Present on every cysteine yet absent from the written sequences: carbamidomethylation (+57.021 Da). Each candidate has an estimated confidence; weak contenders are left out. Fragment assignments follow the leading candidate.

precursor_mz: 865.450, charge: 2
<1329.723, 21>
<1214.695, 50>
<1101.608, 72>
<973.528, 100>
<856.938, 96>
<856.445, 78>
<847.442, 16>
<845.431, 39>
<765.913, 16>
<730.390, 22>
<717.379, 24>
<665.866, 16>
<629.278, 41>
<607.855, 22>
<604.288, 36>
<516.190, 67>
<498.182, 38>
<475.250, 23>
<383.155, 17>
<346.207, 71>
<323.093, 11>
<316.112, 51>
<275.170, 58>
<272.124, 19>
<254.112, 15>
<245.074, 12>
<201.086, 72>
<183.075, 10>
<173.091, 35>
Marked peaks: {"275.170": "y3+ +GAK", "346.207": "y4+ +A", "475.250": "y5+ +E", "604.288": "y6+ +E", "717.379": "y7+ +L", "845.431": "y8+ +Q", "973.528": "y9+ +K", "1101.608": "y10+ +K", "1214.695": "y11+ +I", "607.855": "y11++", "1329.723": "y12+ +D", "201.086": "b2+ +EA", "272.124": "b3+ +A", "516.190": "b5+ +ED", "629.278": "b6+ +I", "183.075": "b2-H2O+", "254.112": "b3-H2O+", "383.155": "b4-H2O+", "498.182": "b5-H2O+", "173.091": "a2+", "856.445": "parent-H2O++", "856.938": "parent-NH3++", "245.074": "int ED", "316.112": "int AED"}
Peptide matches:
* EAAEDIKKQLEEAGAK - near certain, 99%
Modifications: none | Observed mass: 1728.885 Da | Order not fixed by the main ion series: E1-A2, G14-K16

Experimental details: Experimental condition: organism: Trichodesmium; material: colonies of mixed morphology; setting: open ocean surface, subtropical Atlantic; extract: SDS protein extract, tryptic digest. Digested with trypsin. Which instrument? Q Exactive HF.